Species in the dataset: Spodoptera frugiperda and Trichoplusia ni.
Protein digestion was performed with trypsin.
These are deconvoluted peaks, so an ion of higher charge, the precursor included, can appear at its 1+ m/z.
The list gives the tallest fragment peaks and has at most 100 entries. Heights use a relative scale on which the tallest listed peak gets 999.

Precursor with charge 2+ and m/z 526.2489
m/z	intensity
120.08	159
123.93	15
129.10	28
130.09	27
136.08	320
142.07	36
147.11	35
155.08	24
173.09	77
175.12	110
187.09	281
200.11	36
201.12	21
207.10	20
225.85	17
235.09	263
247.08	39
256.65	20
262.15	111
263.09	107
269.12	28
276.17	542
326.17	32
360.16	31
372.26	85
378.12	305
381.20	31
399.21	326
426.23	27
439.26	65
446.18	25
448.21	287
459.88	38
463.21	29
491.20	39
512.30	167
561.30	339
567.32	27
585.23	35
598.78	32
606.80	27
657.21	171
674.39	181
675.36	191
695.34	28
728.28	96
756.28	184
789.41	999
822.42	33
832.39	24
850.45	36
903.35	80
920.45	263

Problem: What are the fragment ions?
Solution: 175.12 (y1), 276.17 (y2), 448.21 (y4), 561.30 (y5), 674.39 (y6), 789.41 (y7), 920.45 (y8), 263.09 (b2), 378.12 (b3), 491.20 (b4), 235.09 (a2), 463.21 (a4), 247.08 (int(MD)), 360.16 (int(MDL))

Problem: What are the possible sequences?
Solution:
- MMDLLGDTR (confident)

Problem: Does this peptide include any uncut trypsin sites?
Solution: None.

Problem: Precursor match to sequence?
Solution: Theory gives m/z 526.2492; the error is then -0.5 ppm.